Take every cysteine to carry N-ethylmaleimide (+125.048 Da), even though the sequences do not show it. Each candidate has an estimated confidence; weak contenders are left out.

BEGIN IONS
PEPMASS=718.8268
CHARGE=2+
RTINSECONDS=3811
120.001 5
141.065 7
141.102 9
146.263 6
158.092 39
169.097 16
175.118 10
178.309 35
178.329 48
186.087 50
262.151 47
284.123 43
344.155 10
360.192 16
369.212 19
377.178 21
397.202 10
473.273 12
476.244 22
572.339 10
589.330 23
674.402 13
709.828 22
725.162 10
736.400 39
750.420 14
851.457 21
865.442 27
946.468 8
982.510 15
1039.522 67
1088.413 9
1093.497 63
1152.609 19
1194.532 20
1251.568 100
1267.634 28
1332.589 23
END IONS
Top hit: NAGTCEFLVDSR
Est. probability: 99%
Other candidates: none
Precursor error: -0.8 ppm | Explained intensity: 53% | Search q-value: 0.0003 | Order not fixed by the main ion series: N1-A2
Fragment matches:
  158.092 a(2)
  175.118 y(1)
  186.087 b(2)
  262.151 y(2)
  344.155 b(4)
  360.192 y(6)-NH3 2+
  377.178 y(3)
  476.244 y(4)
  589.330 y(5)
  709.828 prec-H2O 2+
  736.400 y(6)
  865.442 y(7)
  1093.497 y(8)
  1194.532 y(9)
  1251.568 y(10)

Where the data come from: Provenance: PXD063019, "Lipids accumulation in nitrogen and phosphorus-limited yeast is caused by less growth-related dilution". The study's record names Yarrowia lipolytica and Rhodotorula toruloides. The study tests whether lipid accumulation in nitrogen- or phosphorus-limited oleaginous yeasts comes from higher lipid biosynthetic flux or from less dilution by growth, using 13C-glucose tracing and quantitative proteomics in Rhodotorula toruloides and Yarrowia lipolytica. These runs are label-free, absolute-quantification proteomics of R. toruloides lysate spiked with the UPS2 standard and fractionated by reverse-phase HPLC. Experimental condition: strain: IFO0880; material: cells; method: label-free data-dependent acquisition, Orbitrap Fusion Lumos. Proteins were proteolysed with trypsin. Acquired with HCD fragmentation.